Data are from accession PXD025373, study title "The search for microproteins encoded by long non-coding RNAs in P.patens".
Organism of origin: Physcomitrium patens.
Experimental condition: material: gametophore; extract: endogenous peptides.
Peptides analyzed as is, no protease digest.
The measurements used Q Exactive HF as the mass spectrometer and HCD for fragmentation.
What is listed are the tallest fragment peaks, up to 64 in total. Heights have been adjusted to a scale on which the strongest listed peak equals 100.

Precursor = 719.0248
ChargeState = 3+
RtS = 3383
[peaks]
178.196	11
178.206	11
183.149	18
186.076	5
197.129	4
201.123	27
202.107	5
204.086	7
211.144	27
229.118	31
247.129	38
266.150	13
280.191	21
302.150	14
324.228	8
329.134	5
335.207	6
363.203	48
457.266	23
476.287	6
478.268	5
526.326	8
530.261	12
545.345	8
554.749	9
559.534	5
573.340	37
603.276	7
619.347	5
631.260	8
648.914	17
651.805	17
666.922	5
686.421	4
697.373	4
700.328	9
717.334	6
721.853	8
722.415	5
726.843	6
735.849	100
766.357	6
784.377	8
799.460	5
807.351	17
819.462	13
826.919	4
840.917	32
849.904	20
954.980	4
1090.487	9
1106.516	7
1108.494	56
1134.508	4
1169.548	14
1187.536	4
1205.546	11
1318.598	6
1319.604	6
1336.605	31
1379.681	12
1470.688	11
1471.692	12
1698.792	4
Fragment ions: 363.203 PPPA internal; 247.129 y2; 573.340 PPPAPL internal; 1336.605 b12; 229.118 b2; 201.123 a2; 457.266 y4; 849.904 b16^2+; 302.150 PGF internal; 266.150 PPA internal; 819.462 y8; 530.261 b5; 324.228 PLI internal; 1319.604 b12-H2O iso1; 1318.598 b12-H2O; 717.334 b13^2+; 476.287 PPAPL internal; 722.415 y7; 954.980 b18^2+; 1698.792 b16
Interpretation: VEPGFPSKDYTDPPPAPLID - fairly confident, 90%
Theoretical neutral mass: 2154.0521 Da; Explained intensity: 39%; Bonds covered: 6 of 19; Observed mass: 2154.053 Da; Order not fixed by the main ion series: V1-E2, P3-F5, P6-D12, P14-A16, P17-L18, I19-D20